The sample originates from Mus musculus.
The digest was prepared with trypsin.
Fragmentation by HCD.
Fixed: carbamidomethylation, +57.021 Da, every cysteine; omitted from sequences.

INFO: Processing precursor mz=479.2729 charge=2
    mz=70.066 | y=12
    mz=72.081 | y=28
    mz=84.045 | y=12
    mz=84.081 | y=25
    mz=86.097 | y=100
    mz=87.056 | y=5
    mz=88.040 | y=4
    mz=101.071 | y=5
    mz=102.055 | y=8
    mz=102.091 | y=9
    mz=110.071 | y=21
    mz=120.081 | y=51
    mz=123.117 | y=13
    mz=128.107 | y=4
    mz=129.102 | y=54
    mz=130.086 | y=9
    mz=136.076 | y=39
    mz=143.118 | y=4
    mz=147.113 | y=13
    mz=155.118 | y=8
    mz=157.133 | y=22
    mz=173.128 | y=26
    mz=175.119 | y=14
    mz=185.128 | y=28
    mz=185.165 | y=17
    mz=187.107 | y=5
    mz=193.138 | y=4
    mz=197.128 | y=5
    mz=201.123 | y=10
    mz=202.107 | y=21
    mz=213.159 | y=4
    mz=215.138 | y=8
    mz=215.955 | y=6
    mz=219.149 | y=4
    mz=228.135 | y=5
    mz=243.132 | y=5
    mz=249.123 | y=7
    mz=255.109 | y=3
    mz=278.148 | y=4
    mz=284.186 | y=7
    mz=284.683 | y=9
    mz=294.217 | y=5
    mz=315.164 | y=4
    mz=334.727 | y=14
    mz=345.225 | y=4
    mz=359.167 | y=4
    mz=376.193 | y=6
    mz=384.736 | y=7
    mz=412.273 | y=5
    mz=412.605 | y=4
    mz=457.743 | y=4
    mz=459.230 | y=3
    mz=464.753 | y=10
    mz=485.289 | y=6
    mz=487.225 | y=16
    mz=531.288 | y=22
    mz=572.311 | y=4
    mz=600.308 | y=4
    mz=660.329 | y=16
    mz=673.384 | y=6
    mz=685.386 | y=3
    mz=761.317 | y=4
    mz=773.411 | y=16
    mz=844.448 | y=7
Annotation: 84.045 -> imm. E-H2O | 86.097 -> imm. L/I | 102.055 -> imm. E | 157.133 -> a2 | 175.119 -> y1 | 185.128 -> b2 | 345.225 -> y3 | 531.288 -> y5 | 660.329 -> y6 | 773.411 -> y7 | 844.448 -> y8
Best match: IALEGEIGR, 99%
Molecular formula: C41H72N12O14
Calculated monoisotopic mass: 956.5291 Da
Explained intensity: 31%
Cleavages seen: 6 of 8
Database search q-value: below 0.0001
Precursor neutral mass: 956.531 Da
Order not shown by the fragments: G5-E6, I7-G8